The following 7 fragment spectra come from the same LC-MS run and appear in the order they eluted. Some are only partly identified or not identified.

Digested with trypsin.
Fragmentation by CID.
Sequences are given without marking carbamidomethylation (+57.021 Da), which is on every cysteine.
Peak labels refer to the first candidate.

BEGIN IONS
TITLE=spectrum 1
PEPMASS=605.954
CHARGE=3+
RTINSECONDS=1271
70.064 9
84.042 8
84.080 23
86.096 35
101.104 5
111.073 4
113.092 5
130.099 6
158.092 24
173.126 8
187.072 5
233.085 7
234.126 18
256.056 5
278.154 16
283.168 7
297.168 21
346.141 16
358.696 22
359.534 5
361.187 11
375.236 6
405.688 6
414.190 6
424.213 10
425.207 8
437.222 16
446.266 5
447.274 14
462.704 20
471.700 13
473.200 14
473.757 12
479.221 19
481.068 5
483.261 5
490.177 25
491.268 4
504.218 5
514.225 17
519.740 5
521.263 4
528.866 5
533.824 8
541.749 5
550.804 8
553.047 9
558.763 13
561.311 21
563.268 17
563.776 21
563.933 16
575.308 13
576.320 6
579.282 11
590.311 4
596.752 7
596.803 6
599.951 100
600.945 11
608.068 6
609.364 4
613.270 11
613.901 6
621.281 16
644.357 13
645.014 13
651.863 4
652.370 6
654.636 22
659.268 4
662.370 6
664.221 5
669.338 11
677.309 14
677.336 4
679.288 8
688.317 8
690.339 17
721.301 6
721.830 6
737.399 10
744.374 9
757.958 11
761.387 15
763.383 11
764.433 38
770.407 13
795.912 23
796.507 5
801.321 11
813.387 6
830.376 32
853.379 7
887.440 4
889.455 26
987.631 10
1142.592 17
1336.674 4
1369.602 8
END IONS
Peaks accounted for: imm P at 70.064; imm L/I at 86.096; y1-17 at 158.092; y3 at 375.236; b7(2+) at 414.190; y4 at 446.266; b8-18(2+) at 462.704; b8(2+) at 471.700; b9-17(2+) at 519.740; y10(2+) at 563.776; y5 at 575.308; precursor-18(3+) at 599.951; b11(2+) at 621.281; y6 at 690.339; y7 at 761.387; y12 at 1336.674
Match: EALQPIHDLADEAISR and a calcium ion in place of two protons (+37.947 Da), position not fixed by the fragments (prob. 90%)

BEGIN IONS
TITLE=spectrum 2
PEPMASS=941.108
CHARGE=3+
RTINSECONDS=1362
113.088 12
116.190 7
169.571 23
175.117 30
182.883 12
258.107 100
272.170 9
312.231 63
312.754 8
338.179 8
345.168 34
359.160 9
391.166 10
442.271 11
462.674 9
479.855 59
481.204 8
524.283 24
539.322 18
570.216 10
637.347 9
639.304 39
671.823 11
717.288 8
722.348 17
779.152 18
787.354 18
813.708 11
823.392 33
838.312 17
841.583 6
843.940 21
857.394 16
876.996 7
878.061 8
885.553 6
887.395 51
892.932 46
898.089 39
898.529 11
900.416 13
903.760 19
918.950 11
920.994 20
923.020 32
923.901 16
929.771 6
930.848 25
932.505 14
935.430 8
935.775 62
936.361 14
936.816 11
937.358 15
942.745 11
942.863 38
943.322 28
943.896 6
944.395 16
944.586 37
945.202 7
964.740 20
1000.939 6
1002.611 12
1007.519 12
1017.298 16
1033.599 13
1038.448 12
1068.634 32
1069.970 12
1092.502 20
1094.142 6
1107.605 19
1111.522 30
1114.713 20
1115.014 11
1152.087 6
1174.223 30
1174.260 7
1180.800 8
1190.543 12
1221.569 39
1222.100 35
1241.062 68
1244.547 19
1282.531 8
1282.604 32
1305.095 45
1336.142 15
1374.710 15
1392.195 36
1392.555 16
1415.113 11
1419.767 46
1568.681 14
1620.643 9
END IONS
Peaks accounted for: y1 at 175.117; y2 at 338.179; y4 at 524.283; y5 at 639.304; y13(2+) at 838.312; precursor-17(3+) at 935.430; y15(2+) at 944.395; y16(2+) at 1000.939; b9 at 1033.599; y8 at 1038.448; b20-17(2+) at 1190.543; y21(2+) at 1305.095
Match: IVETLQHIVLNNQQDFHDDVSYR + a calcium ion in place of two protons (+37.947 Da) (site open) (prob. 40%); else other (prob. 60%)

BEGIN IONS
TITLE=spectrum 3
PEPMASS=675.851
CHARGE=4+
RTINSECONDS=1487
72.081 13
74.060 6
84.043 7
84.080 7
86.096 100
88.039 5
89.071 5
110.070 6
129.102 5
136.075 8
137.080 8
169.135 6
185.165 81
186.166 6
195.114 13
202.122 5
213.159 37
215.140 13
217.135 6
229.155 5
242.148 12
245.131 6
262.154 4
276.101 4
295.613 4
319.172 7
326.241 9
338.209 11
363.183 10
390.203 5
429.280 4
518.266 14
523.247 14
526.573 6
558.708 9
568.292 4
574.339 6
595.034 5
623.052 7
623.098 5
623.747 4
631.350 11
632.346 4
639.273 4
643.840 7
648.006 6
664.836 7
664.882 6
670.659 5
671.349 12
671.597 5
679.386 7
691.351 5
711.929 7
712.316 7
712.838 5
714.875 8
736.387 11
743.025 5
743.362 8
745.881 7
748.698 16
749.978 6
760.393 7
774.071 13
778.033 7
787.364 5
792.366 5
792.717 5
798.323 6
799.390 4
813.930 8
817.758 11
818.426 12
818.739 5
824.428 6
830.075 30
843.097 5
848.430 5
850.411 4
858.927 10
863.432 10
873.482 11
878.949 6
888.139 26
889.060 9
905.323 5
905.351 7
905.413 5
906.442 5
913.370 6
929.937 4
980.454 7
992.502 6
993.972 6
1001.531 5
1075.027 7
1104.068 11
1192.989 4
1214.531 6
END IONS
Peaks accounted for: imm V at 72.081; imm T at 74.060; imm E-18 at 84.043; imm K-17 at 84.080; imm L/I at 86.096; imm D at 88.039; imm H at 110.070; a2 at 185.165; b2 at 213.159; internal LM-28 at 217.135; internal IQ at 242.148; internal LM at 245.131; y2 at 262.154; y3 at 319.172; b3 at 326.241; y4 at 390.203; y5 at 518.266; y6 at 631.350; precursor-18(4+) at 671.349; precursor-17(4+) at 671.597; y12(2+) at 679.386; y7-17 at 743.362; y20(3+) at 748.698; y7 at 760.393; y22(3+) at 830.075; y8 at 873.482; y9 at 1001.531
Match: IVLMPVHTDADIDKIQLEIQAGSR, carrying a potassium ion in place of a proton (+37.956 Da) at an undetermined site (prob. 90%)

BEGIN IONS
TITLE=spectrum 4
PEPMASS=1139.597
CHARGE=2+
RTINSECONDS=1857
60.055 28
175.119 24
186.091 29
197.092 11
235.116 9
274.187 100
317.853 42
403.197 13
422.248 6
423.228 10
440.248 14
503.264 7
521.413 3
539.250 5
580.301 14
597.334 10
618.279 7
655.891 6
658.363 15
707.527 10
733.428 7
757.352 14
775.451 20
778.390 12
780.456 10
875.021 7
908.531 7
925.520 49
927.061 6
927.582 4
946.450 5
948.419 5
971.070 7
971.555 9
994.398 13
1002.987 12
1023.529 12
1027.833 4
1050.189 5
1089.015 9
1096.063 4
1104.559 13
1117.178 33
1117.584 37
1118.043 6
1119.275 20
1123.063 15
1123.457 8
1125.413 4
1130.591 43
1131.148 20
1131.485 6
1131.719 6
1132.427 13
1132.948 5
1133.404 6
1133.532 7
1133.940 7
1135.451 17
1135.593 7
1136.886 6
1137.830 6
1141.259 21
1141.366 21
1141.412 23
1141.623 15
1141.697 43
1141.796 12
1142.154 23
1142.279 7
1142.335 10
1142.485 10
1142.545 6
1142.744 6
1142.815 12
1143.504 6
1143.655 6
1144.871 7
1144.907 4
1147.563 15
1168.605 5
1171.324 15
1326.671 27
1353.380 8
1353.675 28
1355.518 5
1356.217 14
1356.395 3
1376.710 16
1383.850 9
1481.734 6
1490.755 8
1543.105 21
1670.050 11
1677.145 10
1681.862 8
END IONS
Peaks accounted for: y1 at 175.119; b6 at 580.301; y6 at 778.390; precursor-18(2+) at 1130.591; y11 at 1376.710; y12 at 1490.755; y14-17 at 1681.862
Match: NPLPTGAHNESIRLGVRMCR (prob. 25%); else other (prob. 75%)

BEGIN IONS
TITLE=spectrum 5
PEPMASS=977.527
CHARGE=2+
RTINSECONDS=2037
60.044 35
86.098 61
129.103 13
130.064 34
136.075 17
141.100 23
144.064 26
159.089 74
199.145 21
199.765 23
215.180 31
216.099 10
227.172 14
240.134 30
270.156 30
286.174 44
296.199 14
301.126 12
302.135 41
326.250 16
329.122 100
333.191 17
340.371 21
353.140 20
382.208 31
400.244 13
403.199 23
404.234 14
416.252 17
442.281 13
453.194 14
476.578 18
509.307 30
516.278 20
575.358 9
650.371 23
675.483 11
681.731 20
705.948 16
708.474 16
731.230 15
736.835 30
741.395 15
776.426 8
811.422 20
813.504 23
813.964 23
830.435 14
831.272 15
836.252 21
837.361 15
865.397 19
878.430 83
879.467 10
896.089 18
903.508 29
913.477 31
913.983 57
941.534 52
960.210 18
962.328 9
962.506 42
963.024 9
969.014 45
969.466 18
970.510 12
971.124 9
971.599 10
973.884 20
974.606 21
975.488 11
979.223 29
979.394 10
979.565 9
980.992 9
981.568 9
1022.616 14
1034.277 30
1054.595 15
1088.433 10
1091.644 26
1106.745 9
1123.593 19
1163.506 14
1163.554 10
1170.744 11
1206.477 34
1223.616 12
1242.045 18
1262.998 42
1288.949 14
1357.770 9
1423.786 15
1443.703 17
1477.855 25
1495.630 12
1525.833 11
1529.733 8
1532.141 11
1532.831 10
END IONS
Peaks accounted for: none made
Match: no peptide assigned

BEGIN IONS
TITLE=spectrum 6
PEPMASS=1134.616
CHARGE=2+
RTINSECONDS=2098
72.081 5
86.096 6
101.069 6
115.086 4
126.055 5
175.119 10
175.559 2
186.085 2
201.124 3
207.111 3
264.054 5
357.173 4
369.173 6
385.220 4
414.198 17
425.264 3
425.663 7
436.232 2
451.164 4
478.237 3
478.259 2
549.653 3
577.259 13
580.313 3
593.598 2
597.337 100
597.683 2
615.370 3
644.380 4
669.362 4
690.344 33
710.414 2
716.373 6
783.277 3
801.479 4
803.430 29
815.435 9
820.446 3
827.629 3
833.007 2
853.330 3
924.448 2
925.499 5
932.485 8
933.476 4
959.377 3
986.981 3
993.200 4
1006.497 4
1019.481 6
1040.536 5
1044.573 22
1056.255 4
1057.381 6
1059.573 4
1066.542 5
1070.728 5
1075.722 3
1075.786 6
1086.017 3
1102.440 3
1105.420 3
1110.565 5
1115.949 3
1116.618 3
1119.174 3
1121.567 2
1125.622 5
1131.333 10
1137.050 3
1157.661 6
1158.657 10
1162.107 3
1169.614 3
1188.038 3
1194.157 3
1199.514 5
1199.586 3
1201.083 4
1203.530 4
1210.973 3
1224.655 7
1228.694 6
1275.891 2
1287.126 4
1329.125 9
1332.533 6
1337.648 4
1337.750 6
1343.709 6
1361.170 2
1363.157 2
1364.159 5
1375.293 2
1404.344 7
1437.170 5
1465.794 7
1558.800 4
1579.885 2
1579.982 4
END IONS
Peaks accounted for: imm V at 72.081; imm L/I at 86.096; y1 at 175.119; a2 at 201.124; b3 at 357.173; y3-18 at 385.220; b4 at 414.198; b5 at 577.259; y5-17 at 580.313; y5 at 597.337; y12(2+) at 669.362; b6 at 690.344; y6 at 710.414; b7 at 803.430; y8 at 925.499; y9 at 1040.536; b9 at 1044.573; precursor-18(2+) at 1125.622; b10 at 1157.661; y11 at 1224.655; b11 at 1228.694; y12 at 1337.750; b12 at 1343.709; y13 at 1465.794; b14 at 1558.800
Match: [+27.9949]-TVQGYLIQILADQSLPPEVR (prob. 90%)
Chemical formula: C102H166N26O32 | Share of listed intensity explained: 51%

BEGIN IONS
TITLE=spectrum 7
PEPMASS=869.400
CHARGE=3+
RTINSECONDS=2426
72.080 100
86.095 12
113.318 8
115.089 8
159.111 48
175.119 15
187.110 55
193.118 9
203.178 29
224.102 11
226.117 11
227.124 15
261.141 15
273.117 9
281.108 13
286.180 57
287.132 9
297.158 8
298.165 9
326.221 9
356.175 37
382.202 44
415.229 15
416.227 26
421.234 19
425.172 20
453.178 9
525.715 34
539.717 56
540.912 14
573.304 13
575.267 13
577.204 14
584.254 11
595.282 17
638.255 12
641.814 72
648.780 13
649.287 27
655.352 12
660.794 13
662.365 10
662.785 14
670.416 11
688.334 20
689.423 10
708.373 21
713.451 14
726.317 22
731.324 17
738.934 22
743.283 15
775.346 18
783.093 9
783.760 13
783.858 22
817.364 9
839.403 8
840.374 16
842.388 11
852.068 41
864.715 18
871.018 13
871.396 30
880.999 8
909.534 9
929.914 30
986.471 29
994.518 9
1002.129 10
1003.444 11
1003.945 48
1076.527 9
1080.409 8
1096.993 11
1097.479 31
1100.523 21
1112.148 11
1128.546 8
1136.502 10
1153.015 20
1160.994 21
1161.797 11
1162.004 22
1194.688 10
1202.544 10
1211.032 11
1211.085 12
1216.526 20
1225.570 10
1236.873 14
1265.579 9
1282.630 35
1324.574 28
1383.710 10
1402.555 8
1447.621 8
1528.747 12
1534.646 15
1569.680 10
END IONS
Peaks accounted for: imm V at 72.080; imm L/I at 86.095; a2 at 159.111; y1 at 175.119; b2 at 187.110; internal PGA at 226.117; b3 at 286.180; y2-17 at 287.132; internal PGAA at 297.158; internal PGAAFM at 575.267; internal YE[+37.9559]FV at 577.204; y5 at 595.282; y12(2+) at 641.814; y6 at 708.373; y7 at 839.403; y16(2+) at 929.914; y8 at 986.471; y17(2+) at 1003.444; y10 at 1128.546; y19(2+) at 1160.994; y12-17 at 1265.579; y12 at 1282.630; b10 at 1324.574; y14 at 1528.747
Match: SVVEWFYEFVPGAAFMLGFSER + a potassium ion in place of a proton (+37.956 Da) (site open) (prob. 90%)